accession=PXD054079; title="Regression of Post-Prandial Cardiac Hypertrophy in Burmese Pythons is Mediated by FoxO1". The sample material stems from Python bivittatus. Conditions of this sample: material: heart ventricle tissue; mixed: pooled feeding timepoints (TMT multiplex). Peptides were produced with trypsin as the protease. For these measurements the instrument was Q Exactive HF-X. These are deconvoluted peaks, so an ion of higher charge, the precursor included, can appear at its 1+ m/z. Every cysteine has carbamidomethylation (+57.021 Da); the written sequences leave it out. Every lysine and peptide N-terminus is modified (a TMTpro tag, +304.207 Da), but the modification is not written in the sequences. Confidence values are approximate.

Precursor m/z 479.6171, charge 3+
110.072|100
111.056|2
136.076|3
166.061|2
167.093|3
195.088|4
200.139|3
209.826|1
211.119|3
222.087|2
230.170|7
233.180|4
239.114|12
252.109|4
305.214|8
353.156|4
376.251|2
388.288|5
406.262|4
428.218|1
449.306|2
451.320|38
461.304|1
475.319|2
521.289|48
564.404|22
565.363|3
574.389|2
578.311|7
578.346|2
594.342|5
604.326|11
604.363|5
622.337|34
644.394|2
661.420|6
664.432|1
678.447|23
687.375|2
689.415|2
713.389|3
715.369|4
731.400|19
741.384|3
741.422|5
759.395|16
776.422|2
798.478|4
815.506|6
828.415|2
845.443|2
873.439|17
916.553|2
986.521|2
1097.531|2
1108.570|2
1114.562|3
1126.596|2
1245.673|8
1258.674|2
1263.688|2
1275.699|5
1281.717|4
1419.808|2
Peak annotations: 451.32 = y1; 564.40 = y2; 678.45 = y3; 815.51 = y4; 916.55 = y5; 406.26 = b1; 521.29 = b2; 622.34 = b3; 759.40 = b4; 873.44 = b5; 986.52 = b6; 661.42 = y3-NH3; 798.48 = y4-NH3; 604.33 = b3-H2O; 741.38 = b4-H2O; 428.22 = b5-H2O^2+; 594.34 = a3; 731.40 = a4; 845.44 = a5; 211.12 = int. TH-CO; 239.11 = int. TH; 252.11 = int. HN; 353.16 = int. THN; 110.07 = imm H; 305.21 = intact tag
Call: TDTHNLK, 99%
Molecular formula: C50[13C]14H107N13[15N]4O19 | Cleavages seen: 6 of 6 | Measured neutral mass: 1435.829 Da